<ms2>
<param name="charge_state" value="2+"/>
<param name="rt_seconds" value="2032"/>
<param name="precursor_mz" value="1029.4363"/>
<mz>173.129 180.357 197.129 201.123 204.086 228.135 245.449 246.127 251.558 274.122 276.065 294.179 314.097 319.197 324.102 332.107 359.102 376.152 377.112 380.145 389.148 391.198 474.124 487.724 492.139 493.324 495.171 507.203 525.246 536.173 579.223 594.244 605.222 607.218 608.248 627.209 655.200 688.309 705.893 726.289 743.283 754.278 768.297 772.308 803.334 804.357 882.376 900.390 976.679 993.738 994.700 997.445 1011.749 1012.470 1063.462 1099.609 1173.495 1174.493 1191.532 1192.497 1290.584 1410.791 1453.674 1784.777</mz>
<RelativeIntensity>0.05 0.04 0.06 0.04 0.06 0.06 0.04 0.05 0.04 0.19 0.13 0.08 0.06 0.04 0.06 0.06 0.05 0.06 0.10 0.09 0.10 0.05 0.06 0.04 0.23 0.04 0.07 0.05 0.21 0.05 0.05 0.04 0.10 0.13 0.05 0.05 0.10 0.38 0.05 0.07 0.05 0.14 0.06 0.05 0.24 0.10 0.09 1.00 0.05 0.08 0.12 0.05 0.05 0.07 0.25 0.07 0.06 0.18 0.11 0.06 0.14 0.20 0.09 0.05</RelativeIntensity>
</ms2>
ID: IC(cam)DTDYVQYPN(deam)YC(cam)AFK, probability 0.99
PTMs: carbamidomethylation on C2, deamidation on N11 and carbamidomethylation on C13 | Molecular formula: C92H128N20O30S2 | Calculated monoisotopic mass: 2056.8547 Da | Precursor error: +1.6 ppm | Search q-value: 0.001
Explained peaks: 294.179 -> y(2) | 525.246 -> y(4) | 688.309 -> y(5) | 803.334 -> y(6) | 900.390 -> y(7) | 1063.462 -> y(8) | 1191.532 -> y(9) | 1290.584 -> y(10) | 1453.674 -> y(11) | 1784.777 -> y(14) | 274.122 -> b(2) | 389.148 -> b(3) | 605.222 -> b(5) | 768.297 -> b(6) | 1174.493 -> y(9)-NH3 | 246.127 -> a(2) | 228.135 -> int VQ | 276.065 -> int C(cam)D | 314.097 -> int DTD-H2O | 324.102 -> int YC(cam) | 332.107 -> int DTD | 359.102 -> int C(cam)DT-H2O | 376.152 -> int YPN(deam) | 377.112 -> int C(cam)DT | 380.145 -> int TDY | 391.198 -> int YVQ | 492.139 -> int C(cam)DTD | 495.171 -> int DTDY | 607.218 -> int PN(deam)YC(cam)A

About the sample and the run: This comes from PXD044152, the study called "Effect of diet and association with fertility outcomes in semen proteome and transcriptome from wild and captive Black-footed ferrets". The sample comes from Mustela nigripes. Conditions of this sample: material: semen (pooled by diet group); method: C18 nanoLC 60 min, Orbitrap Exploris 480, data-dependent acquisition. Digestion: trypsin.